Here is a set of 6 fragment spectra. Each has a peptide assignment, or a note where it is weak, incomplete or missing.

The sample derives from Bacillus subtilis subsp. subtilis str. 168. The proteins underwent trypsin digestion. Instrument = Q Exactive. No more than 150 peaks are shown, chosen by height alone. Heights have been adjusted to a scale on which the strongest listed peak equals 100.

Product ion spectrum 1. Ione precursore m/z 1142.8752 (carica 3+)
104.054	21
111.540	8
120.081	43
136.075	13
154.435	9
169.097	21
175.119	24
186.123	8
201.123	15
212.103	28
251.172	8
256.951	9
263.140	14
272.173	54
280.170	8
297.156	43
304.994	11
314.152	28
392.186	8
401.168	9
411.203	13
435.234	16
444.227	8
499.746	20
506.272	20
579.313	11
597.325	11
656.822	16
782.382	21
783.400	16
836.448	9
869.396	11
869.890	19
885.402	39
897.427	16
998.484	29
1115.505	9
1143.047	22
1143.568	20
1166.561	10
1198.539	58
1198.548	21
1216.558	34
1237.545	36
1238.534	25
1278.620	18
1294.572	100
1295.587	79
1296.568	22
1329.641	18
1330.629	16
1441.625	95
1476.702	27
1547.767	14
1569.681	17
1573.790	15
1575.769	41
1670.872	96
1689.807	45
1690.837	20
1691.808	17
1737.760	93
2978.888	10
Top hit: ARQEN[Deamidated]DAVIMSIFVNPAQFGPNEDFEAYPR, fair, 70% / ARQ[Deamidated]ENDAVIMSIFVNPAQFGPNEDFEAYPR, speculative, 25%
Taxon: Bacillus subtilis
Measured neutral mass: 3425.604 Da
Ions assigned under the best match:
y11	1294.57
y12	1441.63
y15	1737.76
y2	272.17
b15	1689.81
PAQ internal	297.16
immonium F	120.08
b14	1575.77
b8	885.40
y10	1237.55
b11	1216.56
b9	998.48
NP internal	212.10
b13	1476.70
y1	175.12
immonium M	104.05
b11-18	1198.55
y6	782.38
PA internal	169.10
y4	506.27
b9^2+	499.75
y15^2+ isotope	869.89
b12	1329.64
y13	1569.68
y7	897.43
b12-17^2+	656.82
y3	435.23
SI internal	201.12
immonium Y	136.08
y15^2+	869.40

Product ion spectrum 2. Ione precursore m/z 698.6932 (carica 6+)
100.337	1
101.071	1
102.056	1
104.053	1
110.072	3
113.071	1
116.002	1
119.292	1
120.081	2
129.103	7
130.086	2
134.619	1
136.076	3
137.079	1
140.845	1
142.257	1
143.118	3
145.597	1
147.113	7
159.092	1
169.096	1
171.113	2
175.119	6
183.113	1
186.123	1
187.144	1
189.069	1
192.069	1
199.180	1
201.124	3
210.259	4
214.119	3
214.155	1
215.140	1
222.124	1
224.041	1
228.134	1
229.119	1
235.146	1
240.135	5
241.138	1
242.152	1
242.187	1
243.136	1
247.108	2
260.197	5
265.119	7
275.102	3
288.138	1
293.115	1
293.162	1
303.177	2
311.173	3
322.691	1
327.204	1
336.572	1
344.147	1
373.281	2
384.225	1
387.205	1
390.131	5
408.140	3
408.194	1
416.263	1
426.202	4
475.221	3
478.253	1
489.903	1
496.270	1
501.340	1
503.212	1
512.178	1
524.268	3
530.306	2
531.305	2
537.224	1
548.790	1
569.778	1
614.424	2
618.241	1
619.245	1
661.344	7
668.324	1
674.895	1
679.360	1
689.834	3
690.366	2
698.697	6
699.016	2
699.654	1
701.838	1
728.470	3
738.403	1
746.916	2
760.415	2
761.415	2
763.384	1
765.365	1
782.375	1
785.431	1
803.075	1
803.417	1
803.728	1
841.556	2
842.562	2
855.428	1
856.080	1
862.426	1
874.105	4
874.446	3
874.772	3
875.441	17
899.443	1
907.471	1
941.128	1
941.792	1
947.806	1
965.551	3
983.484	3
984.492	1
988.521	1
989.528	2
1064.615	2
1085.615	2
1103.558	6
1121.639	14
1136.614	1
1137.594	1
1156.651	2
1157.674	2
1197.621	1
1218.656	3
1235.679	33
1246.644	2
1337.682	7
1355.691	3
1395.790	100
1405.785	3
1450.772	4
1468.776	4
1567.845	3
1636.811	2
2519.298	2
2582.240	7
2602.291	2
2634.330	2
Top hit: GMVVHPAPGHLTGTLVN[+0.9840]GLMAHC[+71.0371]TDLSGINGVMRPGIVHR, tentative, 60% / GMVVHPAPGHLTGTLVNGLMAHC[+71.0371]TDLSGINGVMRPGIVHR at M+1, speculative, 30%
Taxon: Bacillus subtilis
Measured neutral mass: 4186.116 Da
Ions assigned under the best match:
y11	1235.68
y10	1121.64
b14-18	1337.68
b25	2582.24
precursor^6+	698.70
y1	175.12
b15	1468.78
b15-18	1450.77
y24^3+	874.11
y11-17	1218.66
y13	1405.79
b14	1355.69
b16	1567.85
y24^3+ isotope	874.45
immonium H	110.07
b5	524.27
y8	965.55
b10	983.48
y24-18	2602.29
y14^2+	746.92
y9	1064.62
b3	288.14
b12	1197.62
y14-17^2+	738.40
b2	189.07
a5	496.27
b4	387.21
b10 isotope	984.49
immonium M	104.05
b11^2+	548.79
INGV internal	384.23

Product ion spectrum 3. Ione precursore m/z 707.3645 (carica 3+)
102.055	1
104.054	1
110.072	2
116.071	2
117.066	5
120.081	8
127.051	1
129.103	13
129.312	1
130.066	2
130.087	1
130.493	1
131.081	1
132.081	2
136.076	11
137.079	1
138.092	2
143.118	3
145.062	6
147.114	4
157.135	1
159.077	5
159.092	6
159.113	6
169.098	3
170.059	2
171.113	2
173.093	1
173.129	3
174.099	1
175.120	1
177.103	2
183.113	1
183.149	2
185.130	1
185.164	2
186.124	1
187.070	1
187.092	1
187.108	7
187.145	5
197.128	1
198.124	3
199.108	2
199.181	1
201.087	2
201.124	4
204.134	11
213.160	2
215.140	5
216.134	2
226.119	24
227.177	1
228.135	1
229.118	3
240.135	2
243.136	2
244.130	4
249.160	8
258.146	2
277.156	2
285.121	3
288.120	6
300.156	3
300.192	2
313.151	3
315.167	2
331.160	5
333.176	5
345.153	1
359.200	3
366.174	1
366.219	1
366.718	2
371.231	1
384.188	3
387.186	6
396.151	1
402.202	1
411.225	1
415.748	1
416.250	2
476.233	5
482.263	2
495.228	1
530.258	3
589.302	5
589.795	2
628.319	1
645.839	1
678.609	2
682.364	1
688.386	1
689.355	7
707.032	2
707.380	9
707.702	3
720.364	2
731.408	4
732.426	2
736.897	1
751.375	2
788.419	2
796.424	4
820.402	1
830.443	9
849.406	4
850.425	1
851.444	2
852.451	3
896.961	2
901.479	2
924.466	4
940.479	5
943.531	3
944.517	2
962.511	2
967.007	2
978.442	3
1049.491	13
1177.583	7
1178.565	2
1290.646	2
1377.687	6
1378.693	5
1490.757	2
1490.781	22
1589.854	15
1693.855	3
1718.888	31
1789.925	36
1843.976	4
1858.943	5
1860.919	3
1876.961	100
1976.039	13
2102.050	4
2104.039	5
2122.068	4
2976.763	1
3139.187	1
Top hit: GSVSAEVISLKAEEMIE[Methyl]EGK, good, 90%
Calculated monoisotopic mass: 2119.0719 Da
Error: -0.1 ppm
Taxon: Bacillus subtilis
Measured neutral mass: 2119.072 Da
Ions assigned:
y17	1876.96
y16	1789.93
y15	1718.89
b3-18	226.12
y13	1490.78
y14	1589.85
y18	1976.04
y1-18	129.10
y9	1049.49
y2	204.13
b9	830.44
y12^2+	689.36
y2-17	187.11
y10	1177.58
y12	1377.69
b2	145.06
SAE internal	288.12
VSAE internal	387.19
y4	476.23
y17-18	1858.94
y3	333.18
b4	331.16
y12 isotope	1378.69
y10^2+	589.30
SA internal	159.08
a2	117.07
y1	147.11
b3	244.13
y7	849.41
IS internal	201.12
EV internal	229.12
AEV internal	300.16
b10	943.53
y8	978.44
b5-18	384.19
IS-28 internal	173.13
b4-18	313.15
AE internal	201.09
y15-17^2+	851.44
a3	216.13
VSA internal	258.15
VIS internal	300.19
VI internal	213.16
VI-28 internal	185.16
VSA-18 internal	240.14
y6	720.36
y3-18	315.17
y11	1290.65
y1-17	130.09
IS-18 internal	183.11
AE-28 internal	173.09
y13-18^2+	736.90
b5	402.20
SA-28 internal	131.08
immonium M	104.05
y11^2+	645.84
b2-18	127.05
y2-18	186.12
immonium E	102.06
EG internal	187.07

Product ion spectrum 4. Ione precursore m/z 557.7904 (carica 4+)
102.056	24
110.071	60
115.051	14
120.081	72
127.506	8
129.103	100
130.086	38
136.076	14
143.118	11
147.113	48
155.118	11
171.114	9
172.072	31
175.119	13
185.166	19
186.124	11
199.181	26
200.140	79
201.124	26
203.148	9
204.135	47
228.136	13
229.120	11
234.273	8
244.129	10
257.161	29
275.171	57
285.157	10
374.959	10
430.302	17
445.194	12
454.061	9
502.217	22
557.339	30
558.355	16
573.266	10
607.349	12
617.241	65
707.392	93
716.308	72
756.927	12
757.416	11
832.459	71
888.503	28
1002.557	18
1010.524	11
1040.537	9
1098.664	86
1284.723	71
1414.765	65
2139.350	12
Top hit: DKE[Methyl]DDVVEADIRGVVEAVAGK, tentative, 50% / DKED[Methyl]DVVEADIRGVVEAVAGK, speculative, 25% / D[Methyl]KEDDVVEADIRGVVEAVAGK, speculative, 5% / anything else, speculative, 20%
Taxon: Bacillus subtilis
Measured neutral mass: 2227.132 Da
Ions assigned under the best match:
y1-18	129.10
y14^2+	707.39
y11	1098.66
b6	716.31
y13	1284.72
b5	617.24
y3	275.17
y1	147.11
y2	204.14
y1-17	130.09
y3-18	257.16
VE-28 internal	201.12
immonium E	102.06
b4	502.22
VAG internal	228.14
y15^2+	756.93
y12^2+	607.35
y2-18	186.12
AV-28 internal	143.12
VE internal	229.12
b2	244.13
AV internal	171.11

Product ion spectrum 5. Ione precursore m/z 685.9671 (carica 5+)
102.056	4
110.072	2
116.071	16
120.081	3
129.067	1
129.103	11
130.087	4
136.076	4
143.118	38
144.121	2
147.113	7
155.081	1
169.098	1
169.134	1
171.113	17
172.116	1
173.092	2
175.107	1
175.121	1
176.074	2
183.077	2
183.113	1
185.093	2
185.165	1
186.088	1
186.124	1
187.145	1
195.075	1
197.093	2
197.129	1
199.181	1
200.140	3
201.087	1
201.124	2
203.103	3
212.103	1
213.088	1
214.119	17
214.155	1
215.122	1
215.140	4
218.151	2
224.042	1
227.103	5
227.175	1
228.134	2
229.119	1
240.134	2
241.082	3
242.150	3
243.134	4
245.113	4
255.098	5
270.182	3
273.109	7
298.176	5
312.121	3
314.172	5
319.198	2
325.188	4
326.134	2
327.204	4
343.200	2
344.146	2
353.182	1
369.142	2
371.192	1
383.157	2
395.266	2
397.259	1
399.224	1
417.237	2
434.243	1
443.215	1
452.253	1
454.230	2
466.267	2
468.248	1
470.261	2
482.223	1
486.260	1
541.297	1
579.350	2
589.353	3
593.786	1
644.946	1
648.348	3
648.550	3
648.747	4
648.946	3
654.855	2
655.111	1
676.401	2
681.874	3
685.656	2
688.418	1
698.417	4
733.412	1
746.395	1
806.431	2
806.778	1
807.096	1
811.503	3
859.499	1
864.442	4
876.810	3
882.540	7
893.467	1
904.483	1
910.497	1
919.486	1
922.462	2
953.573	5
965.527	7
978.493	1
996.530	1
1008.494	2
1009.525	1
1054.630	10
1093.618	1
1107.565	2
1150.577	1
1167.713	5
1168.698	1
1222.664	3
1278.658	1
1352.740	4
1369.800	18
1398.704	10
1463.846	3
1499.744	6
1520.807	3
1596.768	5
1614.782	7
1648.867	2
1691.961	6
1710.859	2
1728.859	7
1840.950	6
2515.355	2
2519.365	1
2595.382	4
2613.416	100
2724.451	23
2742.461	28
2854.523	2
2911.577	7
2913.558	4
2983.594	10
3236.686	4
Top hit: AVE[Methyl]EAGIEPVDRPEIDVEKIEKGESLIFTAK, good, 85% / anything else, speculative, 15%
Calculated monoisotopic mass: 3424.7977 Da
Error: +0.4 ppm
Taxon: Bacillus subtilis
Measured neutral mass: 3424.799 Da
Ions assigned:
y23	2613.42
a2	143.12
y24	2742.46
y24-18	2724.45
b2	171.11
y1-18	129.10
y27	2983.59
y9	965.53
y1	147.11
E[Methyl]E internal	273.11
y15	1691.96
E[Methyl]E-18 internal	255.10
EP internal	227.10
b3	314.17
E[Methyl]E-28 internal	245.11
VE[Methyl]-28 internal	215.14
immonium E	102.06
y1-17	130.09
VE[Methyl] internal	243.13
y11	1222.66
immonium F	120.08
y13	1463.85
AGI internal	242.15
y2-18	200.14
y4	466.27
E[Methyl]EA-18 internal	326.13
a2 isotope	144.12
y2	218.15
y21^3+	806.43
E[Methyl]EA internal	344.15
y3	319.20
TA internal	173.09
y5	579.35
EA-18 internal	183.08
y2-17	201.12
b4	443.22
PV-28 internal	169.13
LI-28 internal	199.18
EAGI internal	371.19
EA internal	201.09
LI internal	227.18
ID internal	229.12
y10	1093.62
PV internal	197.13
AG internal	129.07
KG internal	186.12
b2 isotope	172.12
b10	1009.53
TA-18 internal	155.08

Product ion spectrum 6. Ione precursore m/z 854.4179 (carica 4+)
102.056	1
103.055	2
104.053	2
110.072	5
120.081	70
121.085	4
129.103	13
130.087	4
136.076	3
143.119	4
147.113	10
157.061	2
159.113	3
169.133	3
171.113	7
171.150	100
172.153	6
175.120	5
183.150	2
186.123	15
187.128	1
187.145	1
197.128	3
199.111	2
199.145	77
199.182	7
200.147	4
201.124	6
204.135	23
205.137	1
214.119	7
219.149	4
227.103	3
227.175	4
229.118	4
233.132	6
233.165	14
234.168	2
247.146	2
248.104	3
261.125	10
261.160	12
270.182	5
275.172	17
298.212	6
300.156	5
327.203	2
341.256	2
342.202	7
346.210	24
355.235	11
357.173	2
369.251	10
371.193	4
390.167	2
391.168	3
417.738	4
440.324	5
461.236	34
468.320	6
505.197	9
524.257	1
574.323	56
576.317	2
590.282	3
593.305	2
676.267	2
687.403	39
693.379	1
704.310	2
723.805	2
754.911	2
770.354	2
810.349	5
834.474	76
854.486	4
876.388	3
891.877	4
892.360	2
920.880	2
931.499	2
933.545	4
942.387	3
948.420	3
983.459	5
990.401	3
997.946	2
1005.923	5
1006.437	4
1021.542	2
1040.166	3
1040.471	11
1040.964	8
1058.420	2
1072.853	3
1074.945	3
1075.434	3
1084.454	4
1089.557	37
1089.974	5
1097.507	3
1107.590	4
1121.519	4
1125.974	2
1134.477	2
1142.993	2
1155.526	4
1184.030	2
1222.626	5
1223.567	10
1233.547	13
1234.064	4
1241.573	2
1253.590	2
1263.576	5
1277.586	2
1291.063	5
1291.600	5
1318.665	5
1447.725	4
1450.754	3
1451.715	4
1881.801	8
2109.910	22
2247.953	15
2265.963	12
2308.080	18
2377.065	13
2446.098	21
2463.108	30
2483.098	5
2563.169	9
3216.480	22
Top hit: VVVGLGW[Trp->Kynurenin]DTNKYDGGHDFDLDSSVFLLDAAGK, fair, 80% / anything else, speculative, 20%
Measured neutral mass: 3413.642 Da
Ions assigned:
a2	171.15
b2	199.15
y8	834.47
immonium F	120.08
y6	574.32
y7	687.40
y5	461.24
y4	346.21
y2	204.14
y30	3216.48
b21	2308.08
y3	275.17
y2-18	186.12
FL-28 internal	233.17
y1-18	129.10
b22-18	2377.07
FL internal	261.16
b19^2+	1040.47
b4	355.24
VVGL internal	369.25
y1	147.11
b24-18	2563.17
b19^2+ isotope	1040.96
LL-28 internal	199.18
LLD internal	342.20
GL internal	171.11
DL-28 internal	201.12
b3	298.21
a2 isotope	172.15
b5	468.32
b12-18	1318.67
y12	1222.63
LDA internal	300.16
immonium H	110.07
a5	440.32
VGL internal	270.18
y11	1107.59
DL internal	229.12
y8^2+	417.74
immonium F isotope	121.09
GL-28 internal	143.12
b2 isotope	200.15
b13	1451.72
y21^2+	1121.52
y9	933.55
y1-17	130.09
VF-28 internal	219.15
LL internal	227.18
LDAA internal	371.19
immonium Y	136.08
GW[Trp->Kynurenin] internal	248.10
y30^3+	1072.85
y14	1450.75
VF internal	247.15
VGLG internal	327.20
b23^2+	1241.57
b9	931.50
FL-28 internal isotope	234.17
y2-18 isotope	187.13
y2 isotope	205.14